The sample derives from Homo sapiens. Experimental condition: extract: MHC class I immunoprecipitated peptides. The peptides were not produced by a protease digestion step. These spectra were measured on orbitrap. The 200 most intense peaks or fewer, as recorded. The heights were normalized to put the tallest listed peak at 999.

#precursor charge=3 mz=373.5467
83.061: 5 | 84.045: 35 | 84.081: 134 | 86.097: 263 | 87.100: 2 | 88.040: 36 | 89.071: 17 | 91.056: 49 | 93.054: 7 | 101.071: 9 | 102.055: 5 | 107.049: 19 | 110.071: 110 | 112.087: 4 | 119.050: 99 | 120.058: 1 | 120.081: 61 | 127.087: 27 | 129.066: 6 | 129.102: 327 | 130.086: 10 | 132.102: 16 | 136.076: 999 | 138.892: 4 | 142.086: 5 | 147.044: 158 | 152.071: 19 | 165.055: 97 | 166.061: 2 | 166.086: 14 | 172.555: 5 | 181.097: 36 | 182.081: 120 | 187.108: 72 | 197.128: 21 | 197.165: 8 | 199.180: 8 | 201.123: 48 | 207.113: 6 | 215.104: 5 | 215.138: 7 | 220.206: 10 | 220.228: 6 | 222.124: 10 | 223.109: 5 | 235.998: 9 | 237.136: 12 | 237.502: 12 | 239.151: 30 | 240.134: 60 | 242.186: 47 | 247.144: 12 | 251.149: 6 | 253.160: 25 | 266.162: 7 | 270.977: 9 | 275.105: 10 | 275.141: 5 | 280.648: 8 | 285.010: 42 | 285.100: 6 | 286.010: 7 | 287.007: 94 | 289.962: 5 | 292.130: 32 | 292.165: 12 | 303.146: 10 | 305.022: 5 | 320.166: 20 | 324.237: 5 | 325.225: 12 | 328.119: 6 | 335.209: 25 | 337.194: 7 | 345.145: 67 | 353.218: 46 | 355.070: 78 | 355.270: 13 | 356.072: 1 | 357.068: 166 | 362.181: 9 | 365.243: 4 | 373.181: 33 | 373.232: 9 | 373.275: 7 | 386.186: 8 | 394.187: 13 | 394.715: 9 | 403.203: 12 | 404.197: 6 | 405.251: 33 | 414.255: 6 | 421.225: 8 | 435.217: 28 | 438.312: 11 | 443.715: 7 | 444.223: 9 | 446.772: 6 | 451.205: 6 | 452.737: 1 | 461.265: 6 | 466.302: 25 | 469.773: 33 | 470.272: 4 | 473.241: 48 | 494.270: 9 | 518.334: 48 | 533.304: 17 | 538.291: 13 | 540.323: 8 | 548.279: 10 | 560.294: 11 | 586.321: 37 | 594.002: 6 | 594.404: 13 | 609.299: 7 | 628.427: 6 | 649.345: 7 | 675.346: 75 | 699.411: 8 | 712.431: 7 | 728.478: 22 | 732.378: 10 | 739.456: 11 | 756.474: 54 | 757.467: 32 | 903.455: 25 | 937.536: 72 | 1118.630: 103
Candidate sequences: {"YQKLLKYY": "near certain"}
Modified residues: none | Formula: C56H83N11O13 | Theoretical neutral mass: 1117.6172 Da | Error: +1.0 ppm | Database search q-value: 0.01 | Protein: Pre-mRNA-processing-splicing factor 8 (PRPF8, Q6P2Q9) | Order not fixed by the main ion series: Y1-Q2
Fragment ions: y1 182.081, y2 345.145, y3 473.241, y4 586.321, y5 699.411, y6 2+ 414.255, b2 292.130, b4 533.304, b7 937.536, y7-NH3 2+ 469.773, b2-NH3 275.105, b3-NH3 403.203, b6-H2O 756.474, b6-NH3 757.467, prec 1118.630, int. KL 242.186, int. KY 292.165, int. KLL 355.270, int. LKY 405.251, int. LLKY 518.334, immonium Q-NH3 84.045, immonium K-NH3 84.081, immonium L/I 86.097, immonium Q 101.071, immonium Y 136.076, immonium L/I isotope 87.100, y7-NH3 2+ isotope 470.272